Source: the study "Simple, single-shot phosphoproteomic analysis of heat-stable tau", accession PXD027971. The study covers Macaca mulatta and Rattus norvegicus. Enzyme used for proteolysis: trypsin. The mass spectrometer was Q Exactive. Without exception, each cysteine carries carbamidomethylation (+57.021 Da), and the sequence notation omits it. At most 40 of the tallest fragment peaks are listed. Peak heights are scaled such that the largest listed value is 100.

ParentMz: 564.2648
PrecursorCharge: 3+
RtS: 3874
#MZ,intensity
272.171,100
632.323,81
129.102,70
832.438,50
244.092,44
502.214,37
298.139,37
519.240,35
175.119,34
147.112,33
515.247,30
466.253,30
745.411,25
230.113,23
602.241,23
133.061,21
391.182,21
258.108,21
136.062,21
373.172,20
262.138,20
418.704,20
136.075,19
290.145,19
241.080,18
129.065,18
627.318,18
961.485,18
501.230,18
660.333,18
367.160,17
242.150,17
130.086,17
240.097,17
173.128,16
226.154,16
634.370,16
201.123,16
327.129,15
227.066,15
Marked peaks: 129.102: y1-H2O; 130.086: y1-NH3; 147.112: y1; 173.128: internal-SL-CO; 201.123: internal-SL; 227.066: b2-NH3; 230.113: internal-QT; 240.097: internal-QE-H2O; 242.150: internal-LQ; 244.092: b2; 258.108: internal-QE; 262.138: y2; 327.129: b3-H2O; 373.172: y3-H2O; 391.182: y3; 501.230: y4-H2O; 502.214: y4-NH3; 519.240: y4; 602.241: b5; 632.323: y5; 745.411: y6; 832.438: y7; 961.485: y8
Rank 1: DQTQEQESLLQEDK - very strong
Calculated mass: 1689.7693 Da
Precursor error: +1.9 ppm
Share of listed intensity explained: 59%
Bonds covered: 10 of 13
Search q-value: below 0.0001
Neutral mass: 1689.773 Da